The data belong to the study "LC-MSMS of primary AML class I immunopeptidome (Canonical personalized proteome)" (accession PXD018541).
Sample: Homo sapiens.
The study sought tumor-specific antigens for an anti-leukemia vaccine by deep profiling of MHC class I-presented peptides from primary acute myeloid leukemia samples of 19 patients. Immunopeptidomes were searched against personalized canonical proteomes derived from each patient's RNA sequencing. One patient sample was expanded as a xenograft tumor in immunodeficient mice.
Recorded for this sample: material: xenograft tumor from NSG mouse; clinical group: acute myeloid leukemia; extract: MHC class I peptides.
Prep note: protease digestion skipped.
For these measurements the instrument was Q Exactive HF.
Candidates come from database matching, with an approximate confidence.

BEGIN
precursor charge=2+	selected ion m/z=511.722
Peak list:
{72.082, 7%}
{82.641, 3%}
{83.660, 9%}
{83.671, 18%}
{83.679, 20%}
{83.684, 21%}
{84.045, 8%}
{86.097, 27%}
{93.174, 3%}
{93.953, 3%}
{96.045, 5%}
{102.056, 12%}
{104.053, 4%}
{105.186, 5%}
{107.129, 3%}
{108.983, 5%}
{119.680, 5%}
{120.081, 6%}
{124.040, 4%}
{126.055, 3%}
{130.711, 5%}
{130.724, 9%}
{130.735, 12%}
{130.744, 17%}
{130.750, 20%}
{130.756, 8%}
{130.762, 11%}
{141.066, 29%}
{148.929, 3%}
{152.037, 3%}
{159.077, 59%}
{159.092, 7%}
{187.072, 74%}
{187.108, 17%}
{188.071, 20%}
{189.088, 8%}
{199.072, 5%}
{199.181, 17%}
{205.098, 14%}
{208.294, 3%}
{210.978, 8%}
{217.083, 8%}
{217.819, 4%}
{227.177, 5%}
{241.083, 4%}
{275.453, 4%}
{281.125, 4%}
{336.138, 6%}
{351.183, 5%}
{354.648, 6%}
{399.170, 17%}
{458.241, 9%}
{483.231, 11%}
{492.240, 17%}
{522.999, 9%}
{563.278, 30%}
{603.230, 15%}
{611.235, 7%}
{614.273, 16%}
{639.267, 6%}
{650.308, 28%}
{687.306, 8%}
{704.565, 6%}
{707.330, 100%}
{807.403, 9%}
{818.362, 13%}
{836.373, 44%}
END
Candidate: GEEGSARMW
P(correct): 99%
Molecular formula: C42H63N13O15S | Matched intensity: 45% | Bonds covered: 7 of 8 | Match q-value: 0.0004 | Protein: Cytochrome c oxidase subunit 6A1, mitochondrial (COX6A1, P12074) | Taxon: Homo sapiens | Neutral mass: 1021.429 Da | Order not shown by the fragments: G1-E2
Peak labels: 205.10 y1, 336.14 y2, 492.24 y3, 563.28 y4, 650.31 y5, 707.33 y6, 836.37 y7, 187.07 b2, 687.31 b7, 159.08 a2, 84.05 E-H2O immonium, 102.06 E immonium, 104.05 M immonium, 159.09 W immonium